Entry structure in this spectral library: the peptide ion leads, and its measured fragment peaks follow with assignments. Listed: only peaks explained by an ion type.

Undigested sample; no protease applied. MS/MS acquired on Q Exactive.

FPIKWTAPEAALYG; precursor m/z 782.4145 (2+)
    m/z 159.092 intensiteit 24 (imm. W)
    m/z 183.150 intensiteit 14 (internal PI-CO)
    m/z 199.108 intensiteit 19 (internal PE-CO)
    m/z 211.144 intensiteit 13 (internal PI)
    m/z 217.134 intensiteit 20 (a_2)
    m/z 227.103 intensiteit 61 (internal PE)
    m/z 239.103 intensiteit 76 (y_2)
    m/z 245.129 intensiteit 16 (b_2)
    m/z 249.160 intensiteit 36 (internal LY-CO)
    m/z 277.155 intensiteit 11 (internal LY)
    m/z 298.140 intensiteit 82 (internal APE)
    m/z 339.239 intensiteit 18 (internal PIK)
    m/z 352.187 intensiteit 6 (y_3)
    m/z 358.213 intensiteit 12 (b_3)
    m/z 369.177 intensiteit 40 (internal APEA)
    m/z 482.261 intensiteit 18 (internal PEAAL)
    m/z 486.307 intensiteit 14 (b_4)
    m/z 487.266 intensiteit 5 (internal KWTA)
    m/z 525.316 intensiteit 5 (internal PIKW)
    m/z 535.786 intensiteit 24 (b_9²⁺)
    m/z 562.300 intensiteit 14 (b_10-H2O²⁺)
    m/z 571.306 intensiteit 65 (b_10²⁺)
    m/z 597.820 intensiteit 13 (b_11-H2O²⁺)
    m/z 606.825 intensiteit 40 (b_11²⁺)
    m/z 654.377 intensiteit 6 (b_5-H2O)
    m/z 672.389 intensiteit 11 (b_5)
    m/z 697.403 intensiteit 16 (internal PIKWTA)
    m/z 773.439 intensiteit 13 (b_6)
    m/z 826.461 intensiteit 21 (b_7-H2O)
    m/z 844.472 intensiteit 54 (b_7)
    m/z 1070.567 intensiteit 11 (b_9)
    m/z 1141.599 intensiteit 22 (b_10)
    m/z 1184.646 intensiteit 13 (a_11)
    m/z 1194.634 intensiteit 14 (b_11-H2O)
    m/z 1212.642 intensiteit 100 (b_11)
    m/z 1325.729 intensiteit 35 (b_12)
Confidence: 0.99

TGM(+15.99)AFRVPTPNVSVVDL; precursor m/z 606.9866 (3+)
    m/z 229.118 intensiteit 15 (y_2-H2O)
    m/z 247.129 intensiteit 69 (y_2)
    m/z 306.112 intensiteit 14 (b_3)
    m/z 311.171 intensiteit 19 (internal PNV)
    m/z 524.218 intensiteit 11 (b_5)
    m/z 585.792 intensiteit 7 (b_11-H2O²⁺)
    m/z 594.795 intensiteit 34 (b_11²⁺)
    m/z 644.328 intensiteit 12 (b_12²⁺)
    m/z 678.839 intensiteit 26 (b_13-H2O²⁺)
    m/z 680.318 intensiteit 14 (b_6)
    m/z 687.844 intensiteit 13 (b_13²⁺)
    m/z 715.390 intensiteit 7 (b_7-CH4SO)
    m/z 751.392 intensiteit 12 (a_7)
    m/z 779.386 intensiteit 64 (b_7)
    m/z 913.492 intensiteit 22 (b_9-CH4SO)
    m/z 959.478 intensiteit 12 (b_9-H2O)
    m/z 977.488 intensiteit 100 (b_9)
    m/z 1188.584 intensiteit 16 (b_11)
    m/z 1356.676 intensiteit 15 (b_13-H2O)
Confidence: 0.99

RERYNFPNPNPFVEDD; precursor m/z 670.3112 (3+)
    m/z 201.124 intensiteit 5 (internal VE-CO)
    m/z 212.103 intensiteit 11 (internal PN)
    m/z 217.134 intensiteit 10 (internal FP-CO)
    m/z 227.067 intensiteit 4 (internal ED-H2O)
    m/z 229.118 intensiteit 10 (internal VE)
    m/z 231.061 intensiteit 3 (y_2-H2O)
    m/z 245.077 intensiteit 4 (internal ED)
    m/z 245.128 intensiteit 3 (internal FP)
    m/z 249.072 intensiteit 14 (y_2)
    m/z 360.105 intensiteit 6 (y_3-H2O)
    m/z 530.752 intensiteit 5 (b_8-NH3²⁺)
    m/z 539.265 intensiteit 43 (b_8²⁺)
    m/z 587.795 intensiteit 4 (b_9²⁺)
    m/z 636.300 intensiteit 11 (b_10-NH3²⁺)
    m/z 644.814 intensiteit 100 (b_10²⁺)
    m/z 693.338 intensiteit 21 (b_11²⁺)
    m/z 758.363 intensiteit 5 (b_12-NH3²⁺)
    m/z 766.875 intensiteit 56 (b_12²⁺)
    m/z 816.408 intensiteit 21 (b_13²⁺)
    m/z 866.427 intensiteit 4 (b_6)
    m/z 880.932 intensiteit 13 (b_14²⁺)
    m/z 938.441 intensiteit 6 (b_15²⁺)
Confidence: 0.99